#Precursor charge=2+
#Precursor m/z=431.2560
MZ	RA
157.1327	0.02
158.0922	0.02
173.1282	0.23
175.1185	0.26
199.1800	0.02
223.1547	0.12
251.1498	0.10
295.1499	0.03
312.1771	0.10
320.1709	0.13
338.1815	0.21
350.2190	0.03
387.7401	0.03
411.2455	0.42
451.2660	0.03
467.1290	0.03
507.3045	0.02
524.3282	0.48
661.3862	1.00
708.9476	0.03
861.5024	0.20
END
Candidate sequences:
1. SLHIVHR (99%)
Mods: none | Calculated mass: 860.4981 Da | Precursor mass error: -0.7 ppm | Share of listed intensity explained: 97% | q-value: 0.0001
Fragment matches: 158.0922 [y1-17], 173.1282 [a2], 175.1185 [y1], 223.1547 [internal-LH-28], 251.1498 [internal-LH], 295.1499 [y2-17], 312.1771 [y2], 320.1709 [b3-18], 338.1815 [b3], 350.2190 [internal-HIV], 387.7401 [y6(2+)], 411.2455 [y3], 451.2660 [b4], 507.3045 [y4-17], 524.3282 [y4], 661.3862 [y5], 861.5024 [parent]

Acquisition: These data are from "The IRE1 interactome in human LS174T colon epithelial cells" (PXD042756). This sample is of Homo sapiens origin. Digestion enzyme: trypsin. Instrument used: Q Exactive. The software merged each recognised isotope cluster into one peak at charge 1.